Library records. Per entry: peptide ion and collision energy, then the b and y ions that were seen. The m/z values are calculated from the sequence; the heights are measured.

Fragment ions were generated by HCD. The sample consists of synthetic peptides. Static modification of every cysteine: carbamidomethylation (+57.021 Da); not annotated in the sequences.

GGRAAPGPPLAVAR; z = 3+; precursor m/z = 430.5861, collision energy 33
175.12	8	y1+
246.16	2	y2+
255.64	3	b6++
271.15	2	b3+
284.15	6	b7++
313.70	6	y6++
332.68	14	b8++
342.19	2	b4+
345.22	5	y3+
362.23	9	y7++
381.21	5	b9++
413.23	11	b5+
416.26	18	y4+
510.28	4	b6+
529.35	15	y5+
567.30	100	b7+
626.40	84	y6+
664.35	3	b8+
723.45	3	y7+
780.47	3	y8+

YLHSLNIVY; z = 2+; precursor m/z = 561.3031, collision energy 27
182.08	87	y1+
281.15	31	y2+
364.69	12	b6++
414.21	10	b3+
421.23	25	b7++
470.77	4	b8++
501.25	4	b4+
614.33	6	b5+
728.37	52	b6+
841.46	100	b7+
940.53	19	b8+

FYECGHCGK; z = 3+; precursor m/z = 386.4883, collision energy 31
147.11	12	y1+
204.13	25	y2+
251.12	11	y4++
279.63	9	y5++
311.14	4	b2+
359.64	33	y6++
364.16	100	y3+
424.16	7	y7++
501.22	33	y4+
505.69	10	y8++
558.25	58	y5+
718.28	75	y6+
847.32	24	y7+

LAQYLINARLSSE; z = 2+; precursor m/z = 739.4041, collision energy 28
148.06	6	y1+
185.13	20	b2+
235.09	15	y2+
313.19	52	b3+
322.12	5	y3+
435.21	4	y4+
476.25	27	b4+
522.30	4	b9++
589.33	22	b5+
591.31	13	y5+
647.34	6	y11++
662.35	18	y6+
702.42	7	b6+
776.39	77	y7+
887.50	3	b8+
889.47	100	y8+
1002.56	67	y9+
1043.60	11	b9+
1156.68	5	b10+
1165.62	64	y10+
1243.72	6	b11+
1293.68	8	y11+
1330.75	3	b12+
1364.72	5	y12+

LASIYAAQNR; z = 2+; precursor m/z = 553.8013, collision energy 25
175.12	2	y1+
185.13	27	b2+
272.16	22	b3+
289.16	4	y2+
361.68	13	y6++
385.24	6	b4+
417.22	11	y3+
418.22	4	y7++
461.74	5	y8++
488.26	31	y4+
497.26	2	y9++
548.31	3	b5+
559.29	50	y5+
619.34	1	b6+
722.36	100	y6+
835.44	13	y7+
922.47	40	y8+
993.51	7	y9+

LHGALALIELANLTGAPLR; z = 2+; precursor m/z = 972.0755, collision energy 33
175.12	10	y1+
251.15	100	b2+
308.17	40	b3+
379.21	65	b4+
385.26	22	y3+
456.29	5	y4+
492.29	45	b5+
513.31	15	y5+
563.33	75	b6+
614.36	15	y6+
676.41	59	b7+
727.45	8	y7+
789.50	28	b8+
841.49	25	y8+
912.53	44	y9+
915.53	22	y18++
918.54	21	b9+
1025.61	40	y10+
1031.62	9	b10+
1102.66	8	b11+
1154.65	80	y11+
1216.70	2	b12+
1267.74	78	y12+
1329.79	3	b13+
1380.82	60	y13+
1430.84	1	b14+
1451.86	61	y14+
1558.90	2	b16+
1564.94	24	y15+
1635.98	9	y16+
1693.00	42	y17+

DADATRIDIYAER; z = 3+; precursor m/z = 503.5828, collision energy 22
187.07	19	b2+
269.63	3	y4++
302.10	8	b3+
304.16	1	y2+
326.18	1	y5++
373.14	2	b4+
375.20	6	y3+
429.70	2	b8++
486.24	2	b9++
518.28	3	y8++
538.26	10	y4+
568.81	15	y9++
604.33	27	y10++
630.28	1	b6+
651.35	4	y5+
661.84	100	y11++
697.36	2	y12++
766.37	3	y6+
858.40	5	b8+
971.48	2	b9+

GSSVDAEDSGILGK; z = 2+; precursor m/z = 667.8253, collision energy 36
145.06	10	b2+
147.11	16	y1+
204.13	66	y2+
232.09	10	b3+
317.22	91	y3+
331.16	2	b4+
430.30	12	y4+
487.32	20	y5+
574.36	43	y6+
639.31	2	y13++
689.38	37	y7+
818.43	41	y8+
889.46	49	y9+
1004.49	100	y10+
1103.56	10	y11+
1190.59	2	y12+

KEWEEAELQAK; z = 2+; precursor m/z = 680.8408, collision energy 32
147.11	89	y1+
218.15	73	y2+
258.14	35	b2+
346.21	32	y3+
444.22	22	b3+
459.29	46	y4+
552.27	8	y9++
573.27	14	b4+
588.34	22	y5+
659.37	35	y6+
702.31	14	b5+
773.35	14	b6+
788.41	57	y7+
902.39	46	b7+
917.46	51	y8+
1015.47	41	b8+
1103.54	100	y9+
1143.53	19	b9+
1214.57	30	b10+
1232.58	49	y10+

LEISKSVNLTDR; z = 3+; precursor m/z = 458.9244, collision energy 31
175.12	34	y1+
243.13	71	b2+
290.15	8	y2+
356.22	2	b3+
391.19	33	y3+
466.76	51	y8++
504.28	24	y4+
510.28	80	y9++
566.82	60	y10++
618.32	46	y5+
631.34	38	y11++
658.38	2	b6+
717.39	31	y6+
804.42	100	y7+
871.49	2	b8+
932.52	14	y8+
1019.55	19	y9+

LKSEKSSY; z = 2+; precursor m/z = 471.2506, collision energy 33
182.08	22	y1+
242.19	14	b2+
269.11	12	y2+
329.22	3	b3+
356.15	2	y3+
380.71	3	b7++
414.71	40	y7++
458.26	2	b4+
484.24	31	y4+
586.36	2	b5+
613.28	11	y5+
673.39	2	b6+
700.31	100	y6+
760.42	3	b7+
828.41	24	y7+

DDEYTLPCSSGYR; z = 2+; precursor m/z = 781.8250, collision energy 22
175.12	2	y1+
231.06	2	b2+
338.18	2	y2+
360.10	10	b3+
523.17	6	b4+
569.27	2	y5+
624.21	11	b5+
729.30	2	y6+
737.30	13	b6+
826.35	100	y7+
939.44	17	y8+
1040.48	18	y9+
1203.55	5	y10+

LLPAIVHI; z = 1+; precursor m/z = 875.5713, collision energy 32
227.18	8	b2+
269.16	100	y2+
324.23	6	b3+
368.23	29	y3+
395.27	37	b4+
481.31	9	y4+
508.35	24	b5+
552.35	2	y5+
607.42	11	b6+
649.40	43	y6+
744.48	14	b7+
762.49	7	y7+

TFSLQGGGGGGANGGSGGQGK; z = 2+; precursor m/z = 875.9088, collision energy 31
147.11	8	y1+
204.13	17	y2+
249.12	45	b2+
332.19	5	y3+
336.16	38	b3+
389.21	10	y4+
446.24	17	y5+
449.24	7	b4+
533.27	14	y6+
577.30	3	b5+
587.76	6	y16++
590.29	14	y7+
647.31	33	y8+
651.79	12	y17++
708.33	3	y18++
761.35	22	y9+
832.39	11	y10+
889.41	16	y11+
946.43	13	y12+
1003.46	20	y13+
1060.48	25	y14+
1117.50	30	y15+
1174.52	100	y16+
1302.58	20	y17+
1502.69	7	y19+